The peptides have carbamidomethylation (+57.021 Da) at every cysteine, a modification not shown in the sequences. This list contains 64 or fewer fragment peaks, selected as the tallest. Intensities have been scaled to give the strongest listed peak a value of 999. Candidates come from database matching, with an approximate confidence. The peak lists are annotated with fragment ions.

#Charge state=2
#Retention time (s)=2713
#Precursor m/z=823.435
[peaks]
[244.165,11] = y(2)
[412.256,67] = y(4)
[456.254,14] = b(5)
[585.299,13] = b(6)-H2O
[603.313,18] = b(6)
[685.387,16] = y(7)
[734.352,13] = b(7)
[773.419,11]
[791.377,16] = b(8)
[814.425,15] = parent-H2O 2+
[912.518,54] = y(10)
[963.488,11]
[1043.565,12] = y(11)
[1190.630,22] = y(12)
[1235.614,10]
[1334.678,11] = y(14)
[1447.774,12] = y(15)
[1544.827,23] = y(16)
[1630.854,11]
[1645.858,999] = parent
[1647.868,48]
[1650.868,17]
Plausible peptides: {"TPIGSFMGGLSSVPAPK": "99%"}
Modifications: none
Share of listed intensity explained: 92%
Backbone bonds with an ion: 10 of 16
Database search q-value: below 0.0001
Protein match: acetyl-CoA C-acetyltransferase (SAMN05444388_102140, A0A1M5IL64)
Location: 13-29
Stretches of unproven order: G4-S5, G9-L10, S11-V13, P14-A15, P16-K17

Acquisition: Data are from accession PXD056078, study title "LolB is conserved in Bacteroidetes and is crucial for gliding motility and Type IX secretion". The sample comes from Flavobacterium johnsoniae. The protease used was trypsin. MS instrument: timsTOF Pro.